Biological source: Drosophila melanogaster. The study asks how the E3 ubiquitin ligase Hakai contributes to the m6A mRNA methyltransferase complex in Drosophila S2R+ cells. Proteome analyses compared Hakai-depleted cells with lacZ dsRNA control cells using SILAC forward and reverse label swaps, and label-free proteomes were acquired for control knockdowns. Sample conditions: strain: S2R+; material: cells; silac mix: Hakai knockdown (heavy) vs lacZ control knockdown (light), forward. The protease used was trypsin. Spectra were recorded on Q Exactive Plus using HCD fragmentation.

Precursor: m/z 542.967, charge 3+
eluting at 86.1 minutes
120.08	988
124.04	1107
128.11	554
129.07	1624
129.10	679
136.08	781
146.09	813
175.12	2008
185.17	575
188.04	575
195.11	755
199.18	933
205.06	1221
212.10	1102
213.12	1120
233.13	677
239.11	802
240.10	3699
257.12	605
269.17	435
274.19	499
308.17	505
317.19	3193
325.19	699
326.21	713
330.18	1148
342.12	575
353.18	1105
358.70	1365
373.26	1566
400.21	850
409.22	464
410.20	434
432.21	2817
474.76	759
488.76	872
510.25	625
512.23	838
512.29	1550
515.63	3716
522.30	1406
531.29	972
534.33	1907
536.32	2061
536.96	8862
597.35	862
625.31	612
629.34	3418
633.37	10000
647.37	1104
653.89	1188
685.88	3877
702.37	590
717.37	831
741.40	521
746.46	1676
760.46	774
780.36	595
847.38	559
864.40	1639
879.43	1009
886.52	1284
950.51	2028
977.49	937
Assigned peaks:
- y1, 175.12
- y2, 274.19
- y3, 373.26
- y4, 536.32
- y5, 633.37
- y5++, 317.19
- y6, 746.46
- y8, 950.51
- y11++, 629.34
- y12++, 685.88
- b2, 257.12
- y8-CH4SO, 886.52
- y11-CH4SO++, 597.35
- y12-CH4SO++, 653.89
- y13-NH3++, 741.40
- b2-H2O, 239.11
- b2-NH3, 240.10
- b3-NH3, 353.18
- b4-H2O, 409.22
- b4-NH3, 410.20
- b5-H2O, 522.30
- b6-H2O++, 330.18
- b7-NH3, 717.37
- b7-H2O++, 358.70
- b8-NH3, 864.40
- b8-H2O++, 432.21
- b9-NH3, 977.49
- b9-H2O++, 488.76
- prec-H2O+++, 536.96
- internal GM[Oxidation], 205.06
- internal GIH, 308.17
- internal HGM[Oxidation], 342.12
- immonium Y, 136.08
Candidate peptides:
1) QQLGIHGM[Oxidation]LPYVVR - very high, 99%
Modifications: oxidation on M8
Molecular formula: C73H119N21O19S
Calculated mass: 1625.8712 Da
Matched intensity: 68%
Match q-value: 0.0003
Order not fixed by the main ion series: G4-H6, G7-M8